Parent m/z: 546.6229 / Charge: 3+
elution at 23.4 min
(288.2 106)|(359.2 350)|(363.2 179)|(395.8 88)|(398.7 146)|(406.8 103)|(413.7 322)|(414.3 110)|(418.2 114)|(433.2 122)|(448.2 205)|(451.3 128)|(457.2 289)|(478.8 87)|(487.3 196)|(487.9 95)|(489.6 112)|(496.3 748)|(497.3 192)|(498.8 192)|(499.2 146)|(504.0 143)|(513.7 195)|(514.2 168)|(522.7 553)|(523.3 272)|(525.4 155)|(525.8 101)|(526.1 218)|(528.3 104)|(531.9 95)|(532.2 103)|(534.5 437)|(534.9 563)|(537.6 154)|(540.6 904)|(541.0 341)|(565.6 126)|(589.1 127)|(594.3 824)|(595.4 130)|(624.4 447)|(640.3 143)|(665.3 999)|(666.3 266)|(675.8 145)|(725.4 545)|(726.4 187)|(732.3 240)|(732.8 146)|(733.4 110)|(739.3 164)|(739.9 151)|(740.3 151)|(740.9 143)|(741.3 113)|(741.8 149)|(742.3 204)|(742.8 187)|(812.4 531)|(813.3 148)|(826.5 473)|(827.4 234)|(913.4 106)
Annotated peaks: 288.2 [y2 +LR], 359.2 [y3 +A], 496.3 [y4 +H], 624.4 [y5 +Q], 725.4 [y6 +T], 363.2 [y6++], 826.5 [y7 +T], 413.7 [y7++], 487.3 [y8++ +F], 522.7 [y9++ +A], 594.3 [b3 +(tmtpro)-SSD], 665.3 [b4 +A], 812.4 [b5 +F], 913.4 [b6 +T], 457.2 [b6++], 640.3 [b9++ +TQH], 675.8 [b10++ +A], 732.3 [b11++ +L], 451.3 [a2], 540.6 [precursor-H2O+++], 497.3 [y4 iso1], 595.4 [b3 iso1], 666.3 [b4 iso1], 726.4 [y6 iso1], 813.3 [b5 iso1], 827.4 [y7 iso1]
Best match: (tmtpro)-SSDAFTTQHALR
Reliability: very high
PTMs: a TMTpro tag on the N-terminus
Molecular formula: C64[13C]7H113N19[15N]2O23
Monoisotopic mass: 1636.8494 Da
Error: -1.5 ppm
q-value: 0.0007
Measured neutral mass: 1636.847 Da

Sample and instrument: The sample derives from Homo sapiens. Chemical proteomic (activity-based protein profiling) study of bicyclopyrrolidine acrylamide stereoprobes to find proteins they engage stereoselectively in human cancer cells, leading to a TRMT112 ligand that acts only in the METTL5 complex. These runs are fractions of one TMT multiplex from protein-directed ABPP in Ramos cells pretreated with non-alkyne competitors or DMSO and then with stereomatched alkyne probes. Conditions of this sample: strain: Ramos; material: cells; extract: streptavidin enrichment of probe-labelled proteins (protein-directed ABPP); method: TMT multiplex, MS3, Orbitrap; multiplexed conditions: DMSO or competitors FWG-1A, FWG-1B, FWG-2A, FWG-2B (50 µM, 3 h) followed by alkyne probes FWG-3A, FWG-3B, FWG-4A, FWG-4B (10 µM, 1 h); fraction: 06. Peptides were produced with trypsin as the protease. Fragmented using CID. MS2 resolution: low (0.5 m/z tolerance).